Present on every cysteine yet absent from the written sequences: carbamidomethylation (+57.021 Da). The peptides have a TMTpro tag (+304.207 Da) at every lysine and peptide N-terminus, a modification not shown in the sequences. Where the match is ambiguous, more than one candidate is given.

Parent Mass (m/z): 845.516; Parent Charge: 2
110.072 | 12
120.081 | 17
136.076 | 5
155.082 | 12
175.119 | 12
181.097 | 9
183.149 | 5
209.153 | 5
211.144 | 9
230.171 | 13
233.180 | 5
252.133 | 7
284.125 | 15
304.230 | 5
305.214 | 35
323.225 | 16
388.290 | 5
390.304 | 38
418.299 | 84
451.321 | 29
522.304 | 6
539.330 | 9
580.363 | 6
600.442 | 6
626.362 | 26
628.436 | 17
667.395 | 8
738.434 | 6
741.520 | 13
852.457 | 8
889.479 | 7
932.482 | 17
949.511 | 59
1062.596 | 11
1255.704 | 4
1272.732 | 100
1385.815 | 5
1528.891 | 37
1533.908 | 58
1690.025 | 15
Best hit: LPLLPPESPGPLR
Probability correct: 99%
Bonds covered: 7 of 12; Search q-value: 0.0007; Species: Homo sapiens; Stretches of unproven order: P2-L3, P6-E7, P9-L12
Marked peaks: 175.12: y1 +R; 539.33: y5; 626.36: y6 +S; 852.46: y8 +PE; 949.51: y9 +P; 1062.60: y10 +L; 1272.73: y12 +PL; 418.30: b1 +L; 628.44: b3 +PL; 741.52: b4 +L; 522.30: y5-NH3; 932.48: y9-NH3; 1255.70: y12-NH3; 390.30: a1; 600.44: a3; 1690.03: precursor; 155.08: int(PG); 183.15: int(PL-CO); 211.14: int(PL); 252.13: int(PGP); 305.21: cleaved tag

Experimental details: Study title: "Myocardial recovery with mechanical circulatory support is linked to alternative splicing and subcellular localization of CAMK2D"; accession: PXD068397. Source species: Homo sapiens. Cleavage enzyme: trypsin. Analysis was carried out on Q Exactive HF-X. Fragment peaks have been charge-reduced to 1+ wherever their charge could be determined.